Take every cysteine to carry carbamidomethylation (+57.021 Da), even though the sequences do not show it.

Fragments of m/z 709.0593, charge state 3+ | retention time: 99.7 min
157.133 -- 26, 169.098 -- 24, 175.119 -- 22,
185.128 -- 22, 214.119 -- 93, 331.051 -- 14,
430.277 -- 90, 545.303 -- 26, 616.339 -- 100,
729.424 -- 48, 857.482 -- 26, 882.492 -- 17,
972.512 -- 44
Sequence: AAALANKELGTLDGAIADAIAR, 90%
Calculated mass: 2124.1539 Da
Precursor error: +1.0 ppm
Matched intensity: 90%
Cleavages seen: 8 of 21
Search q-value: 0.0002
Order not fixed by the main ion series: L4-L12, G14-A15, A19-A21
Fragment annotation: 157.133 int(AL-CO), 175.119 y1, 185.128 int(AL), 214.119 b3, 430.277 y4, 545.303 y5, 616.339 y6, 729.424 y7, 857.482 y9, 972.512 y10

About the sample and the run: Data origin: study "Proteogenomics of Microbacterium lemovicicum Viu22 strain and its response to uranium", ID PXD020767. In terms of species, the sample is from Microbacterium sp. LEw-1055. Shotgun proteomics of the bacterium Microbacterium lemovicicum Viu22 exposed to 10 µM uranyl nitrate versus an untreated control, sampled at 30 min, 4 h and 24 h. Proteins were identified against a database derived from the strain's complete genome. Sample details: strain: Viu22. Proteolysis was carried out with trypsin. MS used: Q Exactive HF.